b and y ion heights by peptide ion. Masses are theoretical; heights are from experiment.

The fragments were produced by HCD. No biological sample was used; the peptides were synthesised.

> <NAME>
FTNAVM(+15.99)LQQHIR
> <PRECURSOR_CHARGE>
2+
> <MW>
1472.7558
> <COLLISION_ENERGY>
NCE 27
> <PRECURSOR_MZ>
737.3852
175.119 | 39 = y1
249.123 | 19 = b2
288.203 | 28 = y2
363.166 | 33 = b3
425.262 | 42 = y3
434.203 | 66 = b4
471.253 | 8 = y7++
520.787 | 8 = y8++
533.272 | 22 = b5
553.320 | 43 = y4
556.306 | 20 = y9++
613.327 | 58 = y10++
663.851 | 37 = y11++
680.307 | 9 = b6
681.379 | 46 = y5
793.391 | 6 = b7
794.463 | 56 = y6
921.450 | 6 = b8
941.499 | 100 = y7
1040.567 | 55 = y8
1111.604 | 19 = y9
1186.567 | 7 = b10
1225.647 | 17 = y10
1299.651 | 11 = b11
//

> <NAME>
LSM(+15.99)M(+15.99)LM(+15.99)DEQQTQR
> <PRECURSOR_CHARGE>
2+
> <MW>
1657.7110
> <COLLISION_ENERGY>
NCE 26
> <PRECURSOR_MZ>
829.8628
175.119 | 42 = y1
201.123 | 4 = b2
303.178 | 44 = y2
348.159 | 27 = b3
404.225 | 90 = y3
495.194 | 48 = b4
532.284 | 65 = y4
582.769 | 4 = y9++
608.278 | 28 = b5
656.287 | 21 = y10++
660.342 | 62 = y5
729.805 | 100 = y11++
755.314 | 19 = b6
773.321 | 54 = y12++
789.385 | 77 = y6
870.341 | 13 = b7
904.412 | 88 = y7
999.383 | 10 = b8
1051.447 | 88 = y8
1127.442 | 8 = b9
1164.531 | 47 = y9
1255.500 | 9 = b10
1311.567 | 26 = y10
1356.548 | 3 = b11
1458.602 | 1 = y11
1484.607 | 3 = b12
1545.634 | 1 = y12
//

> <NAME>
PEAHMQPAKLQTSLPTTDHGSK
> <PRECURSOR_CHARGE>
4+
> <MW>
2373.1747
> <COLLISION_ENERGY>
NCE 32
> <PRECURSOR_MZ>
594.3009
147.113 | 6 = y1
214.616 | 2 = y4++
227.103 | 10 = b2
234.145 | 2 = y2
283.623 | 2 = b5++
291.166 | 6 = y3
298.140 | 5 = b3
347.652 | 26 = b6++
373.177 | 2 = y7++
396.179 | 3 = b7++
411.213 | 2 = b11+++
421.704 | 65 = y8++
428.225 | 31 = y4
431.697 | 5 = b8++
435.199 | 16 = b4
473.906 | 6 = b13+++
478.246 | 4 = y9++
495.745 | 2 = b9++
511.601 | 2 = b14+++
543.252 | 8 = y5
566.239 | 18 = b5
616.316 | 7 = b11++
636.315 | 2 = y12++
644.300 | 25 = y6
666.840 | 4 = b12++
694.298 | 41 = b6
710.356 | 13 = b13++
745.348 | 31 = y7
756.904 | 2 = y14++
766.898 | 9 = b14++
791.350 | 2 = b7
840.949 | 8 = y16++
842.400 | 100 = y8
862.388 | 12 = b8
955.484 | 5 = y9
970.499 | 2 = y18++
990.483 | 4 = b9
1042.515 | 5 = b19++
1042.516 | 5 = y10
1143.564 | 5 = y11
//

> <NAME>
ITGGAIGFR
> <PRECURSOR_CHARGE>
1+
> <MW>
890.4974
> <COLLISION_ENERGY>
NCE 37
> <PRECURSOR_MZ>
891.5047
175.119 | 100 = y1
215.139 | 19 = b2
322.187 | 12 = y2
329.182 | 23 = b4
379.209 | 15 = y3
400.219 | 74 = b5
492.293 | 9 = y4
513.303 | 8 = b6
677.373 | 15 = y7
//

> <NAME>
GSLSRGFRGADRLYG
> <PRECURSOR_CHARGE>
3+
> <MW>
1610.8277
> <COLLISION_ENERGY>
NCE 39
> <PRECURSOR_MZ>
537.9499
145.061 | 22 = b2
239.103 | 37 = y2
258.145 | 4 = b3
312.161 | 2 = y5++
345.177 | 2 = b4
352.187 | 2 = y3
431.238 | 18 = b8++
454.241 | 3 = y8++
459.749 | 2 = b9++
495.267 | 2 = b10++
501.278 | 9 = b5
508.288 | 47 = y4
527.775 | 8 = y9++
552.781 | 100 = b11++
556.286 | 46 = y10++
558.299 | 5 = b6
623.315 | 22 = y5
677.852 | 4 = y12++
687.373 | 3 = b13++
694.352 | 9 = y6
705.368 | 11 = b7
751.373 | 54 = y7
1054.543 | 2 = y9
1104.554 | 2 = b11
//

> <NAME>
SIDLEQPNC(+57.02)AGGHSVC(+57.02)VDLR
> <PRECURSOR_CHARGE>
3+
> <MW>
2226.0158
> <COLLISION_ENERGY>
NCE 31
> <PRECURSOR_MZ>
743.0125
175.119 | 9 = y1
201.123 | 47 = b2
288.203 | 79 = y2
316.150 | 64 = b3
403.230 | 7 = y3
429.234 | 9 = b4
493.248 | 2 = y8++
502.298 | 3 = y4
550.269 | 4 = y10++
558.277 | 5 = b5
585.788 | 3 = y11++
662.329 | 15 = y5
665.803 | 11 = y12++
686.336 | 2 = b6
722.825 | 9 = y13++
761.397 | 6 = y6
771.351 | 100 = y14++
835.380 | 2 = y15++
848.429 | 18 = y7
863.370 | 1 = b16++
899.902 | 8 = y16++
956.444 | 4 = y17++
985.488 | 9 = y8
1013.957 | 10 = y18++
1042.510 | 7 = y9
1099.531 | 21 = y10
1170.568 | 11 = y11
1330.599 | 5 = y12
1444.642 | 2 = y13
1541.695 | 10 = y14
//

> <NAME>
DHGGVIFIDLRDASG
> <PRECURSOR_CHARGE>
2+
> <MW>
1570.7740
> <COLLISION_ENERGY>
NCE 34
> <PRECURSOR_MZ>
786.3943
163.071 | 1 = y2
253.093 | 100 = b2
310.115 | 22 = b3
367.136 | 33 = b4
466.204 | 36 = b5
505.237 | 5 = y5
579.289 | 15 = b6
612.330 | 1 = b11++
618.321 | 75 = y6
669.844 | 1 = b12++
705.362 | 1 = b13++
726.357 | 6 = b7
728.881 | 5 = y14++
733.348 | 13 = y7
748.878 | 1 = b14++
839.441 | 3 = b8
846.432 | 11 = y8
954.468 | 3 = b9
993.500 | 35 = y9
1106.584 | 39 = y10
1205.652 | 7 = y11
1262.674 | 17 = y12
1319.695 | 51 = y13
//

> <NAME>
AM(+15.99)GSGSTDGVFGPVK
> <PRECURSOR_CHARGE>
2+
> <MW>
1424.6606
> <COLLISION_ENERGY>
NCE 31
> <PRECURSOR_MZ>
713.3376
147.113 | 19 = y1
219.080 | 49 = b2
276.101 | 21 = b3
343.234 | 19 = y3
363.133 | 10 = b4
400.255 | 42 = y4
420.155 | 4 = b5
547.324 | 40 = y5
677.819 | 7 = y14++
703.414 | 28 = y7
818.441 | 21 = y8
919.488 | 24 = y9
1006.520 | 26 = y10
1063.542 | 40 = y11
1150.574 | 17 = y12
1207.595 | 100 = y13
//

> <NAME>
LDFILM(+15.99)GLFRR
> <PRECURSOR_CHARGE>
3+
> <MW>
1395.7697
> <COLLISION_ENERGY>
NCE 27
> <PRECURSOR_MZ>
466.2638
175.119 | 3 = y1
229.118 | 20 = b2
324.701 | 1 = y5++
376.187 | 5 = b3
398.218 | 4 = y6++
454.760 | 35 = y7++
478.288 | 1 = y3
489.271 | 1 = b4
511.302 | 26 = y8++
584.837 | 100 = y9++
602.355 | 1 = b5
642.350 | 82 = y10++
648.394 | 1 = y5
908.513 | 1 = y7
//

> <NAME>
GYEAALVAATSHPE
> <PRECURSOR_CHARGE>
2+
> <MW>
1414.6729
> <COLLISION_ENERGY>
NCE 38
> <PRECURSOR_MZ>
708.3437
148.060 | 26 = y1
221.092 | 100 = b2
245.113 | 87 = y2
350.135 | 54 = b3
382.172 | 44 = y3
421.172 | 34 = b4
469.204 | 23 = y4
492.209 | 33 = b5
570.252 | 23 = y5
605.293 | 11 = b6
641.289 | 33 = y6
712.326 | 55 = y7
811.394 | 42 = y8
924.479 | 28 = y9
995.516 | 18 = y10
1066.553 | 10 = y11
//

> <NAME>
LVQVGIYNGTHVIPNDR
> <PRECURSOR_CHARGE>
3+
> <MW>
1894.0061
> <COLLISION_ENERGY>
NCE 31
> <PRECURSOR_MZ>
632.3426
175.119 | 17 = y1
213.160 | 32 = b2
290.146 | 2 = y2
341.218 | 45 = b3
404.189 | 2 = y3
425.730 | 10 = y7++
440.287 | 3 = b4
476.254 | 3 = y8++
497.308 | 1 = b5
501.242 | 100 = y4
504.765 | 7 = y9++
561.786 | 18 = y10++
614.326 | 40 = y5
643.318 | 58 = y11++
699.860 | 12 = y12++
713.394 | 23 = y6
728.371 | 84 = y13++
777.905 | 41 = y14++
841.934 | 11 = y15++
850.453 | 21 = y7
891.468 | 2 = y16++
951.501 | 5 = y8
1008.522 | 12 = y9
1122.565 | 10 = y10
1182.627 | 3 = b11
1285.628 | 9 = y11
1398.712 | 1 = y12
1455.734 | 4 = y13
//